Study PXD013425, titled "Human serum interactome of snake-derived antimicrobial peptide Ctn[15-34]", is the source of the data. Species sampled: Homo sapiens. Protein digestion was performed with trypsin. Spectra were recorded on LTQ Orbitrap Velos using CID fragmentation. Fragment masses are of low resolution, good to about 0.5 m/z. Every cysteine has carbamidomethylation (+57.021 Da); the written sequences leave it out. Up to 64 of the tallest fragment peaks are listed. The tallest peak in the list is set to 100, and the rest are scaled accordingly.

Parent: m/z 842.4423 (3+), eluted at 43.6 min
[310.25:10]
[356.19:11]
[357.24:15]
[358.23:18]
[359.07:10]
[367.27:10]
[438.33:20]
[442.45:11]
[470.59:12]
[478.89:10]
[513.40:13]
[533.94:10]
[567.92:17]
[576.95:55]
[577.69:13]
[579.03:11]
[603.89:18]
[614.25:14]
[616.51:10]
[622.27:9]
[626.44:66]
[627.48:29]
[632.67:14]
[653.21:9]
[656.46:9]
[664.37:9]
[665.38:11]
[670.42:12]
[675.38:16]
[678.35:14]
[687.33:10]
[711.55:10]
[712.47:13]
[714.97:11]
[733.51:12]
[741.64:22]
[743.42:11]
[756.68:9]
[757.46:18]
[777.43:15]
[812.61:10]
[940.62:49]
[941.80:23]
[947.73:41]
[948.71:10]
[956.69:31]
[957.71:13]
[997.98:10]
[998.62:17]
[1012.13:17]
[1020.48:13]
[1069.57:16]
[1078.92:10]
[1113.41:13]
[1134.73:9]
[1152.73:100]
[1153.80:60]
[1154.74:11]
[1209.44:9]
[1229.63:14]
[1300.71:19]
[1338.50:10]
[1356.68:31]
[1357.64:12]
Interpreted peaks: {"442.45": "y4", "513.40": "y5 +A", "626.44": "y6 +I", "741.64": "y7 +D", "956.69": "y9 +KS", "1152.73": "y11 +PV", "576.95": "y11^2", "733.51": "y14^2 +ISI", "947.73": "y18^2", "687.33": "b12^2", "356.19": "b3-17", "614.25": "b5-18", "627.48": "y6 iso1", "957.71": "y9 iso1", "1153.80": "y11 iso1"}
Best candidate: QEDMKGHFSISIPVKSDIAPVAR
Chance of being right: 90%
Other contenders: n/a
Monoisotopic mass: 2524.3108 Da
Error: -2.3 ppm
Share of listed intensity explained: 42%
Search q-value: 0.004
Protein match: Alpha-2-macroglobulin (A2M, P01023)
Residues: 517-539